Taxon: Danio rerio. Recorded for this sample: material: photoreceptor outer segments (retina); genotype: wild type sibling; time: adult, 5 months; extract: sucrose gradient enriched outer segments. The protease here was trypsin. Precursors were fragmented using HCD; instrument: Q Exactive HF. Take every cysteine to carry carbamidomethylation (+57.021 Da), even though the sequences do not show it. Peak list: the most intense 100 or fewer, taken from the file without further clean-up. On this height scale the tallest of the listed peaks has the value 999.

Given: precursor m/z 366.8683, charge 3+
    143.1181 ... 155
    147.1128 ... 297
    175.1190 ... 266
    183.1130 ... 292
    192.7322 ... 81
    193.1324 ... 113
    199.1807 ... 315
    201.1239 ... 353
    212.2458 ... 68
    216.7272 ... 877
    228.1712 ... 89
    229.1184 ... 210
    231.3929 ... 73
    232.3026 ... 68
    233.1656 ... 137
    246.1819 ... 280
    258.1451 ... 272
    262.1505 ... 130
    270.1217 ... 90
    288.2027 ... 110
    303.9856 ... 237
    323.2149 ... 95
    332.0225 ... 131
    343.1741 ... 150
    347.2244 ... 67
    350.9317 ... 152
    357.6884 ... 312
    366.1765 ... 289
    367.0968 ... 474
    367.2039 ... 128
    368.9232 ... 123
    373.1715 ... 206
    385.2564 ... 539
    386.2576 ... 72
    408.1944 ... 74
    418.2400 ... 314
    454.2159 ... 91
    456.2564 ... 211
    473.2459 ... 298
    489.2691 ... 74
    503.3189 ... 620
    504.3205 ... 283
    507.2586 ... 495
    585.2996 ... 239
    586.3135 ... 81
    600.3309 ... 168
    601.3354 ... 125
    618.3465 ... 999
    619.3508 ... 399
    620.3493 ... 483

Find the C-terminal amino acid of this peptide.
The residue is arginine (R).

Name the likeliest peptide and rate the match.
1. GRELEEPIR (confidence 99%)

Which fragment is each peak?
m/z 175.12: y1
m/z 288.20: y2
m/z 385.26: y3
m/z 193.13: y3++
m/z 343.17: b3
m/z 456.26: b4
m/z 585.30: b5
m/z 386.26: y3 isotope

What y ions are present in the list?
y1, y2 and y3.

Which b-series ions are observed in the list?
b3, b4 and b5.